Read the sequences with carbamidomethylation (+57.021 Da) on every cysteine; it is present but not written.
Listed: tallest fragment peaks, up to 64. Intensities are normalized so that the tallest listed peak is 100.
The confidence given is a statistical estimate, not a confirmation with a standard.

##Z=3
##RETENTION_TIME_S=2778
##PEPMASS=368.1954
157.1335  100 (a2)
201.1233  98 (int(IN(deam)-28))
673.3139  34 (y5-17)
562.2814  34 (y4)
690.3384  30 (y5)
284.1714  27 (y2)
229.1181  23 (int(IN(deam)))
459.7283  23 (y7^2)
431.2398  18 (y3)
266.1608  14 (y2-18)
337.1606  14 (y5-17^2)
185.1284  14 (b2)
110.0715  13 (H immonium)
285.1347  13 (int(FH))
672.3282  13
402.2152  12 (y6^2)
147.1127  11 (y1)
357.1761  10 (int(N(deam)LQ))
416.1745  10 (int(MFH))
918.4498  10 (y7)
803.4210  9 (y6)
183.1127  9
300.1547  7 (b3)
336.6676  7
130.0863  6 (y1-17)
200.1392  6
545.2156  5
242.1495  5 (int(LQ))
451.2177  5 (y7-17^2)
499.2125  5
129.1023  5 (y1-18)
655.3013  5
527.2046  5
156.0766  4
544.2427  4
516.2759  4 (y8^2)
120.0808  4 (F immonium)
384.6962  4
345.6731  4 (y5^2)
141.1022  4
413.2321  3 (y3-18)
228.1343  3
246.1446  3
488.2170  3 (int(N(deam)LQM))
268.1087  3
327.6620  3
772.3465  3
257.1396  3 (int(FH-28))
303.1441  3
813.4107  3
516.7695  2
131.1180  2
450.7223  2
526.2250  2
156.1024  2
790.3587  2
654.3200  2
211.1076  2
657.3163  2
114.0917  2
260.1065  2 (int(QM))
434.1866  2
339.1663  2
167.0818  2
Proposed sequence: AIN(deam)LQMFHK (confidence 99%)
Molecular formula: C50H79N13O13S; Intensity explained: 83%; Bond coverage: 8 of 8; Protein match: RUN and FYVE domain-containing protein 1 (RUFY1, Q96T51); Species: Homo sapiens; Stretches of unproven order: none

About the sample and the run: The specimen is from Homo sapiens. Peptides were produced with trypsin as the protease. Frag. method: HCD.